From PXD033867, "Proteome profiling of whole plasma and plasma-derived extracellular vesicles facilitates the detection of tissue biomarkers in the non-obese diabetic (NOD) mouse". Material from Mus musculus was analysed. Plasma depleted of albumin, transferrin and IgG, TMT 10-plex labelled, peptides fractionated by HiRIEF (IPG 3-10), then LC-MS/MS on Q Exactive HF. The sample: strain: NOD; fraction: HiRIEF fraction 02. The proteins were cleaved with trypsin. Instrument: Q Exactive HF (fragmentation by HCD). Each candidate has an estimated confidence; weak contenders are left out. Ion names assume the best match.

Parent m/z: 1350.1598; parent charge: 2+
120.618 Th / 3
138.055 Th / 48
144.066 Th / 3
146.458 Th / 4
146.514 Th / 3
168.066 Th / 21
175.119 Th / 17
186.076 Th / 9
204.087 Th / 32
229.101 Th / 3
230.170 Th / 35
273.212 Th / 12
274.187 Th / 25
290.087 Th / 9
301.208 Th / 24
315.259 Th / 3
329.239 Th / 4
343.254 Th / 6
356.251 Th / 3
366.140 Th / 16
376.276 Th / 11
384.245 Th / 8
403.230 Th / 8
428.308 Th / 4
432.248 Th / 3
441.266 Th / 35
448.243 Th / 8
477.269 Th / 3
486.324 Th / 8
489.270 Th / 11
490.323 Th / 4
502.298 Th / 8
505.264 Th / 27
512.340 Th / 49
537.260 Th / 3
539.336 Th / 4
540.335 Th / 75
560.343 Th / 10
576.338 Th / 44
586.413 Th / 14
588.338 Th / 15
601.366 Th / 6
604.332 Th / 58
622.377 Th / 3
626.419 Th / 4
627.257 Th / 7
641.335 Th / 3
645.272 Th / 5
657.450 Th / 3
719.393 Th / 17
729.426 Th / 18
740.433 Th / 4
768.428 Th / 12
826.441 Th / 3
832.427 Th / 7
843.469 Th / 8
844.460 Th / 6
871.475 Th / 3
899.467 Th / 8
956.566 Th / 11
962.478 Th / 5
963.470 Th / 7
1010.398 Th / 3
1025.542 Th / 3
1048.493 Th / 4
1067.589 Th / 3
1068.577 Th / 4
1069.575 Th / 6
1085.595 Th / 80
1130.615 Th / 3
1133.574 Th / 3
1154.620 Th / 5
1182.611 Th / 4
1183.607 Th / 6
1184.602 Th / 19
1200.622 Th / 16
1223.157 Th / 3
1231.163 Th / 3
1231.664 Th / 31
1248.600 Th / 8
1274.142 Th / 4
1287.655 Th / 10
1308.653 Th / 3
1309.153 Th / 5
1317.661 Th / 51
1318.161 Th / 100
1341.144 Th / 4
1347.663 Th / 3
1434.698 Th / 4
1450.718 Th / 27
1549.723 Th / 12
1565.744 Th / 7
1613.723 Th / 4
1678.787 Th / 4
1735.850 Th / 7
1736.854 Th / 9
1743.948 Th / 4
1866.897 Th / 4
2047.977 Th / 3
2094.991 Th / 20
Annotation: 175.119 y1 +R, 274.187 y2 +V, 403.230 y3 +E, 502.298 y4 +V, 601.366 y5 +V, 729.426 y6 +Q, 843.469 y7 +N, 1085.595 y9 +EI, 1200.622 y10 +D, 1287.655 y11 +S, 1450.718 y12 +Y, 1565.744 y13 +D, 1735.850 y15 +GL, 1866.897 y16 +M, 2094.991 y18 +PM, 301.208 b1 +[+229.1629]-A, 448.243 b2 +M[+15.9949], 505.264 b3 +G, 604.332 b4 +V, 832.427 b6 +PM, 963.470 b7 +M, 1133.574 b9 +GL, 1248.600 b10 +D, 1613.723 b13 +YSD, 826.441 y7-NH3, 1067.589 y9-H2O, 1068.577 y9-NH3, 1182.611 y10-H2O, 1183.607 y10-NH3, 384.245 b2-CH4SO, 441.266 b3-CH4SO, 540.335 b4-CH4SO, 768.428 b6-CH4SO, 899.467 b7-CH4SO, 1069.575 b9-CH4SO, 1184.602 b10-CH4SO, 1347.663 b11-CH4SO, 1434.698 b12-CH4SO, 1549.723 b13-CH4SO, 273.212 a1, 477.269 a3, 576.338 a4, 1317.661 p-CH4SO²⁺, 1341.144 p-NH3²⁺, 645.272 int PMMGLD, 230.170 tag ion, 1318.161 p-CH4SO²⁺ isotope, 1736.854 y15 isotope
Leading candidate: [+229.1629]-AM[+15.9949]GVPMMGLDYSDEINQVVEVR selected as M+1 (prob. 98%)
Molecular formula: C112[13C]4H189N28[15N]O38S3 | Organism: Mus musculus | Measured neutral mass: 2698.305 Da (M+1 peak) | Residues whose order the peaks leave open: P5-M6, G8-L9, E14-I15